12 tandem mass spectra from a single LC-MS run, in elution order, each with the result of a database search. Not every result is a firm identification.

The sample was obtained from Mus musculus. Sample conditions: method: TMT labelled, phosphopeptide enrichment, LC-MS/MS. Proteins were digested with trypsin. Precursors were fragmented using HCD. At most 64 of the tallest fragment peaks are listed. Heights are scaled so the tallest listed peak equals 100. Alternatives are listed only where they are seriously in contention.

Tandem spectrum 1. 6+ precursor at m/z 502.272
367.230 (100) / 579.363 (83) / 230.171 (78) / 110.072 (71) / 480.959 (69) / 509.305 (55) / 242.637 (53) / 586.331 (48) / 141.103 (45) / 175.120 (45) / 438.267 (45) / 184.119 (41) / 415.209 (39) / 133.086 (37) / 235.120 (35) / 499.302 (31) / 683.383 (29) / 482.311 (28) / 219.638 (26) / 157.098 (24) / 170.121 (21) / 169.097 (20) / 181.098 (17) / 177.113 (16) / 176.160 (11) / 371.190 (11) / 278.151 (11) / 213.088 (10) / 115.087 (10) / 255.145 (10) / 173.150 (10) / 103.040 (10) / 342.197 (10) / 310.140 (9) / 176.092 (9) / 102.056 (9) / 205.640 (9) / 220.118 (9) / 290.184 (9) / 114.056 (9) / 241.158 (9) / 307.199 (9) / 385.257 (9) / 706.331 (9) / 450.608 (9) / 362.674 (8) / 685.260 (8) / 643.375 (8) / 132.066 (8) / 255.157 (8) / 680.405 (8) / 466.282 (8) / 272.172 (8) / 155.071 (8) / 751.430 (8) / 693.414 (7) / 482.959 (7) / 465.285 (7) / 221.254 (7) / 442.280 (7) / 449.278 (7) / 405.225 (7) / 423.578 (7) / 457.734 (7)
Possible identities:
  (+229.16)-HAAPAPS(+79.97)AK(+229.16)SS(+79.97)PSK(+229.16)HQPPPIR, probability 0.35
  (+229.16)-HAAPAPSAK(+229.16)S(+79.97)S(+79.97)PSK(+229.16)HQPPPIR, probability 0.20
  (+229.16)-HAAPAPS(+79.97)AK(+229.16)S(+79.97)SPSK(+229.16)HQPPPIR, probability 0.10
  (+229.16)-HAAPAPSAK(+229.16)SS(+79.97)PS(+79.97)K(+229.16)HQPPPIR, probability 0.10
  another sequence or form, probability 0.25
The fragments leave the site open.
Observed mass: 3007.588 Da
Labelled peaks, taking the likeliest candidate: 367.230 -> b1, 579.363 -> y5, 230.171 -> tag ion, 110.072 -> imm H, 509.305 -> b3, 175.120 -> y1, 438.267 -> b2, 184.119 -> b1^2, 482.311 -> y4, 219.638 -> b2^2, 290.184 -> y5^2, 385.257 -> y3, 255.157 -> b3^2, 693.414 -> y10^2, 465.285 -> y4-17

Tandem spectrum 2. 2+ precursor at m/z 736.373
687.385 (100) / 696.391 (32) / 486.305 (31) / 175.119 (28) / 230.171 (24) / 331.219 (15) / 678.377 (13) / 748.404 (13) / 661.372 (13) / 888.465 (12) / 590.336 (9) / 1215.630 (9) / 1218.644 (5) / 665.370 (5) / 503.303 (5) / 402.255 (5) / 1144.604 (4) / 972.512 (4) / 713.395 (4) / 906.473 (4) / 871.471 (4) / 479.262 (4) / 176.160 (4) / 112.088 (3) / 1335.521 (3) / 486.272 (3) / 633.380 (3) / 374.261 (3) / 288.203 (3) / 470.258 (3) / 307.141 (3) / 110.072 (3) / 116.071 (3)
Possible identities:
  (+229.16)-TATSASAS(+79.97)PTLR, probability 0.95
Formula: C55[13C]4H104N16[15N]O24P
Observed mass: 1470.731 Da
Labelled peaks: 687.385 -> prec-98^2, 486.305 -> y4, 175.119 -> y1, 230.171 -> tag ion, 331.219 -> b1, 748.404 -> b6, 661.372 -> b5, 888.465 -> b8-98, 590.336 -> b4, 503.303 -> b3, 402.255 -> b2, 972.512 -> y10-98, 713.395 -> y7-98, 871.471 -> y9-98, 112.088 -> imm R-17, 633.380 -> a5, 374.261 -> a2, 288.203 -> y2

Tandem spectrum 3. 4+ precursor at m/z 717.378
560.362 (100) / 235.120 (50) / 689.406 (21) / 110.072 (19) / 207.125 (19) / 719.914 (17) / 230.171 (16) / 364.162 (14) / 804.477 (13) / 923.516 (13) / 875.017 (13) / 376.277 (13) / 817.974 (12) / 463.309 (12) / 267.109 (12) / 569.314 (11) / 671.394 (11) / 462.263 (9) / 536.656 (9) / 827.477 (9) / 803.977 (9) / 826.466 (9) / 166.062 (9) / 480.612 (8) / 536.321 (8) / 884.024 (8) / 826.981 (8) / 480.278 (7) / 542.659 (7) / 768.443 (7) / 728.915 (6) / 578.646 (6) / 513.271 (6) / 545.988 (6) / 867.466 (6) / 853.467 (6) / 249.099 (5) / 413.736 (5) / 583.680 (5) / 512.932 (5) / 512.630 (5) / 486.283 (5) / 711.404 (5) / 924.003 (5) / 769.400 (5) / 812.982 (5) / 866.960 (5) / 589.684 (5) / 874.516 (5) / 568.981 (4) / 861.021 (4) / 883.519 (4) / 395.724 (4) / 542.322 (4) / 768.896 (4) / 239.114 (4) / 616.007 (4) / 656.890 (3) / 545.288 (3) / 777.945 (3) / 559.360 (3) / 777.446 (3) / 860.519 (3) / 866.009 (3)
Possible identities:
  (+229.16)-VRANSK(+229.16)S(+79.97)EGS(+79.97)PVLPHEPSK(+229.16), probability 0.50
  (+229.16)-VRANS(+79.97)K(+229.16)SEGS(+79.97)PVLPHEPSK(+229.16), probability 0.45
The fragments leave the site open.
Observed mass: 2865.483 Da
Labelled peaks, taking the likeliest candidate: 560.362 -> y3, 689.406 -> y4, 110.072 -> imm H, 230.171 -> tag ion, 364.162 -> int. PHE, 923.516 -> y6, 376.277 -> y1, 463.309 -> y2, 671.394 -> y4-18, 462.263 -> y6^2, 826.466 -> y5, 867.466 -> b12-98^2 13C, 413.736 -> y5^2, 769.400 -> b10-98^2 13C, 866.960 -> b12-98^2, 768.896 -> b10-98^2, 656.890 -> b8-98^2

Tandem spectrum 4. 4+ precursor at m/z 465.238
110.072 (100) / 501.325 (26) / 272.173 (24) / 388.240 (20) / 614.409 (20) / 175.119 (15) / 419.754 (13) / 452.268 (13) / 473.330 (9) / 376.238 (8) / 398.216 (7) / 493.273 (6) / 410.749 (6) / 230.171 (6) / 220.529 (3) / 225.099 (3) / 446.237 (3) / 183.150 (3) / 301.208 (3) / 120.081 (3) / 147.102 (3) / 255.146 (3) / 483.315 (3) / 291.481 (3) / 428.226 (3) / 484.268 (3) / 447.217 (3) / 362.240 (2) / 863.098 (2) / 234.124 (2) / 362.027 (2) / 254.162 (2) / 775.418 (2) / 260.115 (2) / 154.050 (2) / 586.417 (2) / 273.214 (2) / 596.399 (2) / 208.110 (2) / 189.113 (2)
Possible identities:
  (+229.16)-ASLLHSM(+15.99)PLHSS(+79.97)PR, probability 0.75
  (+229.16)-ASLLHS(+79.97)M(+15.99)PLHSSPR, probability 0.10
  (+229.16)-ASLLHSM(+15.99)PLHS(+79.97)SPR, probability 0.10
The fragments leave the site open.
Observed mass: 1856.923 Da
Labelled peaks, taking the likeliest candidate: 110.072 -> imm H, 501.325 -> b3, 272.173 -> y2, 388.240 -> b2, 614.409 -> b4, 175.119 -> y1, 419.754 -> b6^2, 473.330 -> a3, 376.238 -> b5^2, 493.273 -> b7^2, 410.749 -> b6-18^2, 230.171 -> tag ion, 225.099 -> int. HS, 301.208 -> b1, 255.146 -> y2-17, 483.315 -> b3-18, 428.226 -> y4-98, 484.268 -> b7-18^2, 254.162 -> y2-18, 775.418 -> y7-98, 586.417 -> a4, 273.214 -> a1, 596.399 -> b4-18

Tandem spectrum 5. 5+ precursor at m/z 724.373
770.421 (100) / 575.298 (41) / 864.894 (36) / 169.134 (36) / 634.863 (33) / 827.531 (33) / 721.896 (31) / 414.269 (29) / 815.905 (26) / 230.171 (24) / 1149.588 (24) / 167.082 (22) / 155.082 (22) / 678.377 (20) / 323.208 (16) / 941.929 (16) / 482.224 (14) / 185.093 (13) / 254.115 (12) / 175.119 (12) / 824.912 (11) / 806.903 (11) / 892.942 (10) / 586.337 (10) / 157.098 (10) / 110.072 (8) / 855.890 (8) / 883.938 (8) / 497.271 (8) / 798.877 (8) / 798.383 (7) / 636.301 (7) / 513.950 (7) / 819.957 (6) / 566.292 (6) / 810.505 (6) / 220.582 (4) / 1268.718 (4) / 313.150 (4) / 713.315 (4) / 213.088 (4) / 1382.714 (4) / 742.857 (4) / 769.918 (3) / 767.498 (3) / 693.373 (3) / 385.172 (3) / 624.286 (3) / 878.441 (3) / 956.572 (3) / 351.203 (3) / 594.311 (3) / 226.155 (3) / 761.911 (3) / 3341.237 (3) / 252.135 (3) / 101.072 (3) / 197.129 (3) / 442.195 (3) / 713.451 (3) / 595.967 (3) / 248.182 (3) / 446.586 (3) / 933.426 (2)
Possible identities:
  (+229.16)-YGGSVGSRSS(+79.97)PPATDPGPVPSSPSQEPPTK(+229.16)R, probability 0.85
  (+229.16)-YGGSVGSRS(+79.97)SPPATDPGPVPSSPSQEPPTK(+229.16)R, probability 0.10
The fragments leave the site open.
Formula: C147[13C]8H248N41[15N]2O54P
Observed mass: 3616.829 Da
Labelled peaks, taking the likeliest candidate: 770.421 -> y12^2, 575.298 -> b10-98^2, 864.894 -> b15^2, 169.134 -> int. PV-28, 634.863 -> y9^2, 827.531 -> y5, 721.896 -> y11^2, 414.269 -> y5^2, 815.905 -> b15-98^2, 230.171 -> tag ion, 1149.588 -> b10-98, 167.082 -> int. PS-18, 155.082 -> int. PG, 678.377 -> y10^2, 941.929 -> b17^2, 482.224 -> int. PPATD, 185.093 -> int. PS, 175.119 -> y1, 892.942 -> b17-98^2, 586.337 -> y8^2, 157.098 -> int. VG, 855.890 -> b15-18^2, 497.271 -> b8^2, 798.383 -> b14-18^2, 636.301 -> int. PSQEPP, 513.950 -> y12^3, 819.957 -> y13^2, 810.505 -> y5-17, 1268.718 -> y9, 313.150 -> int. PSQ, 213.088 -> int. DP, 693.373 -> b5, 385.172 -> int. PATD, 624.286 -> b10^2, 956.572 -> y6, 351.203 -> int. PGPV, 594.311 -> b4, 761.911 -> y12-17^2, 252.135 -> int. PGP, 101.072 -> imm Q, 197.129 -> int. PV, 442.195 -> int. PSQE, 713.451 -> y4-17, 933.426 -> b17-17^2

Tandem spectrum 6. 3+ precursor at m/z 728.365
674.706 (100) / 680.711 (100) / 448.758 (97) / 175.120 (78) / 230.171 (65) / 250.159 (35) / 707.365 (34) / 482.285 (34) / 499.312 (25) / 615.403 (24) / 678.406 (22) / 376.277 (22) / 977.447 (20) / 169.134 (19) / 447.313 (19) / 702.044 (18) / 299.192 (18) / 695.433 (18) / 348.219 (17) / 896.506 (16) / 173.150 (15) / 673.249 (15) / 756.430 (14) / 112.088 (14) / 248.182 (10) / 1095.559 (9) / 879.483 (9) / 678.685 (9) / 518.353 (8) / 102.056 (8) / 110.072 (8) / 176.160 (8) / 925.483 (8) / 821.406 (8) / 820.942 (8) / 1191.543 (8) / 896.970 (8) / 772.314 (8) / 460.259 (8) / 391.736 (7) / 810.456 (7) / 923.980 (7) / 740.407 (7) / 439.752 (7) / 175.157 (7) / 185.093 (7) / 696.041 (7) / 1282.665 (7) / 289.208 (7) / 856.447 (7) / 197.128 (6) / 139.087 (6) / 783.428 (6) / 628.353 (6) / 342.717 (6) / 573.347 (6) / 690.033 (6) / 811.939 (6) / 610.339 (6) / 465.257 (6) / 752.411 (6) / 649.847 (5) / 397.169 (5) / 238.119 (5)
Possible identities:
  (+229.16)-S(+79.97)M(+15.99)EVLSVTDGGSPVPARR, probability 0.99
Formula: C85[13C]4H153N25[15N]O33PS
Observed mass: 2182.073 Da
Labelled peaks: 448.758 -> y9^2, 175.120 -> y1, 230.171 -> tag ion, 250.159 -> y4^2, 482.285 -> y4-17, 499.312 -> y4, 678.406 -> y6-17, 695.433 -> y6, 348.219 -> y6^2, 896.506 -> y9, 673.249 -> b3, 112.088 -> imm R-17, 1095.559 -> y11-17, 879.483 -> y9-17, 102.056 -> imm E, 821.406 -> b5-64, 772.314 -> b4, 391.736 -> y7^2, 439.752 -> y9-18^2, 649.847 -> y13^2, 397.169 -> b1

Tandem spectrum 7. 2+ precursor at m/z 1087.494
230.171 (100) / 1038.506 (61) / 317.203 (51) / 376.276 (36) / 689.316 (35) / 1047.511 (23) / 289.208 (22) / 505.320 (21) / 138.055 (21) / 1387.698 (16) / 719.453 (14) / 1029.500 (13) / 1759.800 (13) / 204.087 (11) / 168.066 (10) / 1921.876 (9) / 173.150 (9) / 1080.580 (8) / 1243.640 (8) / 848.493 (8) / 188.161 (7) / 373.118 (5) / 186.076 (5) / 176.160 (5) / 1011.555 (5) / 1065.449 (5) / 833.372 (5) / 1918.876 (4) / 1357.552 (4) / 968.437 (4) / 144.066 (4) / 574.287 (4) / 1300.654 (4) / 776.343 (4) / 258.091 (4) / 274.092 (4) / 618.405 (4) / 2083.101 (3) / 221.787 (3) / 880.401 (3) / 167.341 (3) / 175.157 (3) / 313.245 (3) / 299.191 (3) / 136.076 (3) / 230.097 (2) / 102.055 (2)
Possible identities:
  (+229.16)-SPC(+57.02)DSGYS(+79.97)YETIEK(+229.16), probability 0.99
Formula: C85[13C]8H143N18[15N]2O35PS
Observed mass: 2172.973 Da
Labelled peaks: 230.171 -> tag ion, 1038.506 -> prec-98^2, 317.203 -> b1, 376.276 -> y1, 689.316 -> b4, 289.208 -> a1, 505.320 -> y2, 1387.698 -> y10-98, 719.453 -> y4, 1759.800 -> y13-98, 1080.580 -> y7-98, 1243.640 -> y8-98, 848.493 -> y5, 373.118 -> int. PC(+57.02)D, 1011.555 -> y6, 1065.449 -> b8-98, 833.372 -> b6, 1357.552 -> b10-98, 574.287 -> b3, 1300.654 -> y9-98, 776.343 -> b5, 258.091 -> int. PC(+57.02), 618.405 -> y3, 880.401 -> y13-98^2, 136.076 -> imm Y, 230.097 -> int. PC(+57.02)-28, 102.055 -> imm E

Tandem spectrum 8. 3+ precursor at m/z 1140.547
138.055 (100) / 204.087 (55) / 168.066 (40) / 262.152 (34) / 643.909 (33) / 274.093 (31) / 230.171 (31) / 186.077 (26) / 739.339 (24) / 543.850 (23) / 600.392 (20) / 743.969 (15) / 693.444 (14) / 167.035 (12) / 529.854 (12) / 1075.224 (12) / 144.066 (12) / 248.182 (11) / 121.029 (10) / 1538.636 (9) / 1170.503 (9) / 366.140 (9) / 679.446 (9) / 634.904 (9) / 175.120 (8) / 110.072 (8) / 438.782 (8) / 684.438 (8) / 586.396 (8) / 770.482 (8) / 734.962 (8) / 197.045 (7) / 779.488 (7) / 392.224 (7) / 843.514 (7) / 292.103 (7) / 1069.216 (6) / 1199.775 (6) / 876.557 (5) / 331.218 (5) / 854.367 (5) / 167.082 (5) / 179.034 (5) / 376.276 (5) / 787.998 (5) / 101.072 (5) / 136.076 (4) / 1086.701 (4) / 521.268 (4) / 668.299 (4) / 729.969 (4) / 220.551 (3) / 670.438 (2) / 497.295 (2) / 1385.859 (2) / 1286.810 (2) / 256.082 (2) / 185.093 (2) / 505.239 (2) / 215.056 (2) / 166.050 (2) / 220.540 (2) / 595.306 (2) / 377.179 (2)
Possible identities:
  (+229.16)-TTSK(+229.16)PLISVTAQS(+79.97)S(+79.97)TESTQDAYQDSR, probability 0.30
  (+229.16)-TTSK(+229.16)PLISVTAQSS(+79.97)T(+79.97)ESTQDAYQDSR, probability 0.30
  (+229.16)-TTSK(+229.16)PLISVTAQS(+79.97)ST(+79.97)ESTQDAYQDSR, probability 0.20
  another sequence or form, probability 0.20
The fragments leave the site open.
Observed mass: 3418.619 Da
Labelled peaks, taking the likeliest candidate: 262.152 -> y2, 643.909 -> b8^2, 230.171 -> tag ion, 739.339 -> y6, 543.850 -> b6^2, 600.392 -> b7^2, 743.969 -> b10^2, 693.444 -> b9^2, 1170.503 -> y10, 634.904 -> b8-18^2, 175.120 -> y1, 438.782 -> b4^2, 684.438 -> b9-18^2, 770.482 -> b11-18^2, 734.962 -> b10-18^2, 779.488 -> b11^2, 843.514 -> b12^2, 1199.775 -> b7, 876.557 -> b4, 331.218 -> b1, 854.367 -> y7, 101.072 -> imm Q, 136.076 -> imm Y, 1086.701 -> b6, 668.299 -> y5, 1286.810 -> b8, 505.239 -> y4, 377.179 -> y3

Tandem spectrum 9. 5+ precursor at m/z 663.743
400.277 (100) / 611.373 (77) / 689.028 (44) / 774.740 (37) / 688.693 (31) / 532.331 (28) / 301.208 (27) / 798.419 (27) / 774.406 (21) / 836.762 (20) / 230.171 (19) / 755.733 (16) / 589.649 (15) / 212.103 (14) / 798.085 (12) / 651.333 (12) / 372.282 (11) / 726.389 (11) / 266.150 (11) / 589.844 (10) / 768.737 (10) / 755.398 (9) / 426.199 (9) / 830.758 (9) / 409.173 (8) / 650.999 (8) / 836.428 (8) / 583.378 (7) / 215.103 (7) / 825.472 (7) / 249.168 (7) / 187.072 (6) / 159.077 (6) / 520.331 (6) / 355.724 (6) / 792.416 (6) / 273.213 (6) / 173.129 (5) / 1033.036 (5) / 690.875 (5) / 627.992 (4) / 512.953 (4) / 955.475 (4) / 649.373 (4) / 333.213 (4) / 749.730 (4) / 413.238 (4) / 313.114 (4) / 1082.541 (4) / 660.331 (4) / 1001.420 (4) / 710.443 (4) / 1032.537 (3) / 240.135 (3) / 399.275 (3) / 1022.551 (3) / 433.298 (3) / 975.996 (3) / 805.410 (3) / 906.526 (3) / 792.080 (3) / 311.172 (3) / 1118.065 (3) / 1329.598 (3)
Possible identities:
  (+229.16)-AVPNVDAGSIIS(+79.97)DTERSDDGK(+229.16)ESGK(+229.16), probability 0.55
  (+229.16)-AVPNVDAGSIISDT(+79.97)ERSDDGK(+229.16)ESGK(+229.16), probability 0.30
  (+229.16)-AVPNVDAGSIISDTERS(+79.97)DDGK(+229.16)ESGK(+229.16), probability 0.10
The fragments leave the site open.
Observed mass: 3313.679 Da
Labelled peaks, taking the likeliest candidate: 400.277 -> b2, 611.373 -> b4, 532.331 -> y6^2, 301.208 -> b1, 230.171 -> tag ion, 589.649 -> y12^3, 212.103 -> int. PN, 372.282 -> a2, 589.844 -> y7^2, 426.199 -> int. PNVD, 583.378 -> a4, 215.103 -> int. VD, 825.472 -> b6, 187.072 -> int. DA, 159.077 -> int. DA-28, 520.331 -> y3, 273.213 -> a1, 1033.036 -> y15-98^2 13C, 690.875 -> y9^2, 627.992 -> y13^3, 512.953 -> y10^3, 649.373 -> y4, 660.331 -> prec-17^5, 710.443 -> b5, 1032.537 -> y15-98^2, 1022.551 -> b9-18, 433.298 -> y2, 975.996 -> y14-98^2, 311.172 -> int. VPN

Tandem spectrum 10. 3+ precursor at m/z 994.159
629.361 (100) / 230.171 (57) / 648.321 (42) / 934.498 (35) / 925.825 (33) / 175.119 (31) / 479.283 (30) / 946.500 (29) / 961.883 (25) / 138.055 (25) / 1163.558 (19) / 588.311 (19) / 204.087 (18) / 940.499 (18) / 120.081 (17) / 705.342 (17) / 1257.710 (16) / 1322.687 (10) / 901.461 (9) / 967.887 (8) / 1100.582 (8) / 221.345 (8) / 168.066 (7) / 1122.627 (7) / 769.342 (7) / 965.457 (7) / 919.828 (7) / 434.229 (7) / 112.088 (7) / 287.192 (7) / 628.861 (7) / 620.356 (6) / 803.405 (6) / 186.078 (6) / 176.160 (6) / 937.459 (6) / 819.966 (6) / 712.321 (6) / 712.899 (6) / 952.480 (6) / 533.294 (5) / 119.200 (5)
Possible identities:
  (+229.16)-GM(+15.99)YDGPVFDLTTT(+79.97)PK(+229.16)GGTPAGSTR, probability 0.65
  (+229.16)-GM(+15.99)YDGPVFDLT(+79.97)TTPK(+229.16)GGTPAGSTR, probability 0.15
  (+229.16)-GM(+15.99)YDGPVFDLTT(+79.97)TPK(+229.16)GGTPAGSTR, probability 0.10
The fragments leave the site open.
Observed mass: 2979.455 Da
Labelled peaks, taking the likeliest candidate: 629.361 -> y11^2, 230.171 -> tag ion, 648.321 -> b4-64, 175.119 -> y1, 1163.558 -> b9-64, 588.311 -> y6, 120.081 -> imm F, 705.342 -> b5-64, 1257.710 -> y11, 901.461 -> b7-64, 769.342 -> b5, 965.457 -> b7, 434.229 -> b2, 112.088 -> imm R-17, 287.192 -> b1, 620.356 -> y11-18^2, 803.405 -> y9, 712.321 -> b4, 533.294 -> b3-64

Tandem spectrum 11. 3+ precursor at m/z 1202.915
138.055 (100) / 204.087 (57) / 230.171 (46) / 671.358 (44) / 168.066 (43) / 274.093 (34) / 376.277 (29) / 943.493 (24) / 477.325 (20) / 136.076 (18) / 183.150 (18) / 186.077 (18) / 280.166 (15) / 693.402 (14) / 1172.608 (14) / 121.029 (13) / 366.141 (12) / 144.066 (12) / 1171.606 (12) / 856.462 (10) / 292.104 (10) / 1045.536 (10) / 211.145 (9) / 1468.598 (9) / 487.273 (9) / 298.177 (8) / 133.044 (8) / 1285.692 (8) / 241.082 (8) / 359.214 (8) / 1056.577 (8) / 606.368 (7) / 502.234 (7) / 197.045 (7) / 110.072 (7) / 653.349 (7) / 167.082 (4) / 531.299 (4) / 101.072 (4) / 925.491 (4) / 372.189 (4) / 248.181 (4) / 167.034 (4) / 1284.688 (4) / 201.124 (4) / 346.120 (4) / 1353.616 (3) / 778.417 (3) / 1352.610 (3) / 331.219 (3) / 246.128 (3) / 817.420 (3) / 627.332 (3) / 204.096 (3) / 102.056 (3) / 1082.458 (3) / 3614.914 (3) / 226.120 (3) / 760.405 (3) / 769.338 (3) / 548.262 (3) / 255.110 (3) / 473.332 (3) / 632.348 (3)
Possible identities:
  (+229.16)-EQTT(+79.97)PSEEEQPISVNAC(+57.02)LIDISYSETK(+229.16), probability 0.70
  (+229.16)-EQT(+79.97)TPSEEEQPISVNAC(+57.02)LIDISYSETK(+229.16), probability 0.25
The fragments leave the site open.
Observed mass: 3605.723 Da
Labelled peaks, taking the likeliest candidate: 230.171 -> tag ion, 671.358 -> b4-98, 376.277 -> y1, 943.493 -> y6, 477.325 -> y2, 136.076 -> imm Y, 280.166 -> int. PIS-18, 693.402 -> y4, 1172.608 -> y8 13C, 1171.606 -> y8, 856.462 -> y5, 1468.598 -> b10, 487.273 -> b2, 298.177 -> int. PIS, 133.044 -> imm C(cam), 359.214 -> b1, 1056.577 -> y7, 606.368 -> y3, 502.234 -> int. C(+57.02)LID, 101.072 -> imm Q, 925.491 -> y6-18, 372.189 -> int. SVNA, 1284.688 -> y9, 346.120 -> int. NAC(+57.02), 331.219 -> a1, 102.056 -> imm E, 1082.458 -> b7, 769.338 -> b4

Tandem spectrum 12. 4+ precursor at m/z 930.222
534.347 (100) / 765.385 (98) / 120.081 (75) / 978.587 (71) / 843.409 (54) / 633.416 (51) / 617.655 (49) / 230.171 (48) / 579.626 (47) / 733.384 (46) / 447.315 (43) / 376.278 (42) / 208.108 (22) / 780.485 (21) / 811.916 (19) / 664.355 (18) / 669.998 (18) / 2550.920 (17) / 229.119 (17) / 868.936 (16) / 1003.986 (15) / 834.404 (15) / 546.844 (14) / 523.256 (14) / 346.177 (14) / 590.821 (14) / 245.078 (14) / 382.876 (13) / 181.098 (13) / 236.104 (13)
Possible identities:
  (+229.16)-M(+15.99)K(+229.16)ESETFSDSS(+79.97)PIEIIDEFPTFVSAK(+229.16), probability 0.75
  (+229.16)-M(+15.99)K(+229.16)ESETFSDS(+79.97)SPIEIIDEFPTFVSAK(+229.16), probability 0.15
The fragments leave the site open.
Observed mass: 3716.859 Da
Labelled peaks, taking the likeliest candidate: 534.347 -> y3, 765.385 -> b9^2, 120.081 -> imm F, 978.587 -> y7, 843.409 -> b11-98^2, 633.416 -> y4, 230.171 -> tag ion, 447.315 -> y2, 376.278 -> y1, 780.485 -> y5, 664.355 -> b7^2, 229.119 -> int. ID, 346.177 -> int. FPT, 590.821 -> b6^2, 245.078 -> int. DE